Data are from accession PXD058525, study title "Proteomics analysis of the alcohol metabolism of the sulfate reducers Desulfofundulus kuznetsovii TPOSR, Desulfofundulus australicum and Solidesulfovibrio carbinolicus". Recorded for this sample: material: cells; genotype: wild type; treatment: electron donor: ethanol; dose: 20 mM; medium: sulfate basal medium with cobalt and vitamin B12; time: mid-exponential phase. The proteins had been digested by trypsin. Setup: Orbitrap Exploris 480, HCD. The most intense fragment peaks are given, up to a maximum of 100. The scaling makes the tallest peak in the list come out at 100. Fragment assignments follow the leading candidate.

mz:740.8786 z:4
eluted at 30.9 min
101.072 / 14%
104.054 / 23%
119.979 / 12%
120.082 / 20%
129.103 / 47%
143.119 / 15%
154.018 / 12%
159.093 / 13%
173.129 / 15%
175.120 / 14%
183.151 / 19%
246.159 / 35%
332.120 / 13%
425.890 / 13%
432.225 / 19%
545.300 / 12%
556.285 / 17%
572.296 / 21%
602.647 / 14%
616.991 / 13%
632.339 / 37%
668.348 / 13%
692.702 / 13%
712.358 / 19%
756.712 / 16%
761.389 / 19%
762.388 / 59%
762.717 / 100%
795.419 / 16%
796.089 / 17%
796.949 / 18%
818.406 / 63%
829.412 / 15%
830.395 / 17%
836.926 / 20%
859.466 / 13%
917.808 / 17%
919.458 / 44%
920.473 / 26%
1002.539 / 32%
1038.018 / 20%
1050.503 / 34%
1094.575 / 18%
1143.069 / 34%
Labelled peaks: Imm-M = 104.054, y(1) = 175.120, y(2) = 246.159, y(4) = 432.225, y(5) = 545.300, y(6) = 632.339, y(7) = 761.389, y(8) = 818.406, y(9) = 919.458, y(10) = 1050.503
Putative IDs:
#1 NPDGSYLERPIALKADAVMTGESIADAR (90%)
Modifications: none
Error: +4.8 ppm
From protein: Protein translocase subunit SecD (secD, A0A4P6HNP5)
Order taken from the database: N1-V18, A25-D26